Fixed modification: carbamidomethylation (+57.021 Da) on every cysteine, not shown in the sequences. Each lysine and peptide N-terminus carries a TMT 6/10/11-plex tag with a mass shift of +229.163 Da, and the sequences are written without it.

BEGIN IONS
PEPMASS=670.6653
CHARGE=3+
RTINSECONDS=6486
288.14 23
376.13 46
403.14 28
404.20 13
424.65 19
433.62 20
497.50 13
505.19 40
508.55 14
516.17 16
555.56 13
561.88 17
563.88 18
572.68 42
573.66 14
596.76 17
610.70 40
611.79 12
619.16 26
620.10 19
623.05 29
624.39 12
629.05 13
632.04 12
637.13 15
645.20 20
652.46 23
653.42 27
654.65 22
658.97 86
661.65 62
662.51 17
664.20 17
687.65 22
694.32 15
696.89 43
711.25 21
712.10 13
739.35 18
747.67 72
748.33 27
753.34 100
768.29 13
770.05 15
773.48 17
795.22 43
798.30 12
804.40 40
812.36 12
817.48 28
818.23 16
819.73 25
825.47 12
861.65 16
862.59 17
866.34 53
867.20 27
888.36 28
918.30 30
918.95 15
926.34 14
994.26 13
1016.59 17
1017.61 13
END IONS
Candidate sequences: {"WDYTAQQDQELDIR": 0.99}
Mods: only the fixed ones | Precursor mass error: +2.4 ppm | Intensity explained: 37% | Bond coverage: 11 of 13 | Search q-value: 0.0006 | Species: Mus musculus | Neutral mass: 2008.974 Da | Order not shown by the fragments: D2-Y3
Peak assignments:
ion	m/z
y2	288.14
y3	403.14
y4	516.17
b7++	561.88
y9++	572.68
b8++	619.16
y5	645.20
y11++	658.97
b3	694.32
b10++	747.67
y6	773.48
b4	795.22
y13++	798.30
b11++	804.40
b5	866.34
b5 iso1	867.20
y7	888.36
b13++	918.30

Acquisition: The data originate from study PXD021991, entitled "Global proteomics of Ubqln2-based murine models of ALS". Species listed for the study: Homo sapiens and Mus musculus. Sample conditions: material: hippocampus; tmt channels: Ubqln2 knockout and wild type littermates mixed; method: TMT10-plex SPS-MS3, Orbitrap Fusion; fraction: 11. Digest: trypsin. Spectra were acquired by CID fragmentation. Fragment tolerance: 0.5 m/z.